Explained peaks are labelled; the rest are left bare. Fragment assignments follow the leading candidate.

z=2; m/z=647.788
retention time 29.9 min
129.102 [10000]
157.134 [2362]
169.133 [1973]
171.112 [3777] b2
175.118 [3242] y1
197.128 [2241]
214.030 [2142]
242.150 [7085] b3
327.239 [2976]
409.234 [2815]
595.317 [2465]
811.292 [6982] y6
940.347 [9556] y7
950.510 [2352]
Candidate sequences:
1. LGAIEGQMC(cam)C(cam)R: 99%
Modifications: carbamidomethylation on C9 and carbamidomethylation on C10; Monoisotopic mass: 1293.5628 Da; Cleavages seen: 5 of 10; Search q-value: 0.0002; Measured neutral mass: 1293.561 Da; Residues whose order the peaks leave open: L1-G2, G6-C10

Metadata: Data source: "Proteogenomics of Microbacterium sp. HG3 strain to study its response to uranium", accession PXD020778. Source organism: Microbacterium sp. Sample conditions: strain: HG3. Digested with trypsin. Mass spectrometer: Q Exactive HF.